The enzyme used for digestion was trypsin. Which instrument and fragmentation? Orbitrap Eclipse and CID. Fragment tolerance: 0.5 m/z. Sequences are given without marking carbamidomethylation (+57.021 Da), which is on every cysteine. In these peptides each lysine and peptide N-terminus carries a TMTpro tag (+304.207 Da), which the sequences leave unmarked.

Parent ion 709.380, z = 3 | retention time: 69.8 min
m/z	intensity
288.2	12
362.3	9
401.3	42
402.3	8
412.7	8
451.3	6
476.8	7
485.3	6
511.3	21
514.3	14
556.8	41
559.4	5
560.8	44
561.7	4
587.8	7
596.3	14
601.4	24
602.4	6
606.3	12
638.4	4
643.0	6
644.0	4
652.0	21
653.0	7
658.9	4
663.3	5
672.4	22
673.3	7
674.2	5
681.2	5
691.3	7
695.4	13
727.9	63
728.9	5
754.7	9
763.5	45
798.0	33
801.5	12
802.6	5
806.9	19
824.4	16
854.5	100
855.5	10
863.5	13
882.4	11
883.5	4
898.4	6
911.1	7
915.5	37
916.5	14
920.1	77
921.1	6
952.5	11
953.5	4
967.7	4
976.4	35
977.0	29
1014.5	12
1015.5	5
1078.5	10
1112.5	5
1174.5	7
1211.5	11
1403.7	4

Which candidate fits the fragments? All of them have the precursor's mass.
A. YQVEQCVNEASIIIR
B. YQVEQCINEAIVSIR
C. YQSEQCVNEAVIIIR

Select A (YQVEQCVNEASIIIR). Count of matched b and y ions: 17 for A, 11 for B and 4 for C.

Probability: 99%
Matched peaks:
| m/z | ion |
|---|---|
| 288.2 | y2 |
| 401.3 | y3 |
| 402.3 | y3 isotope |
| 514.3 | y4 |
| 556.8 | b6++ |
| 587.8 | y10++ |
| 596.3 | b2 |
| 601.4 | y5 |
| 602.4 | y5 isotope |
| 606.3 | b7++ |
| 652.0 | y11++ |
| 663.3 | b8++ |
| 672.4 | y6 |
| 673.3 | y6 isotope |
| 695.4 | b3 |
| 727.9 | b9++ |
| 763.5 | b10++ |
| 798.0 | b11-H2O++ |
| 801.5 | y7 |
| 802.6 | y7 isotope |
| 806.9 | b11++ |
| 824.4 | b4 |
| 854.5 | b12-H2O++ |
| 863.5 | b12++ |
| 898.4 | y8-NH3 |
| 915.5 | y8 |
| 916.5 | y8 isotope |
| 920.1 | b13++ |
| 952.5 | b5 |
| 953.5 | b5 isotope |
| 976.4 | b14++ |
| 1014.5 | y9 |
| 1015.5 | y9 isotope |
| 1112.5 | b6 |
| 1174.5 | y10 |
| 1211.5 | b7 |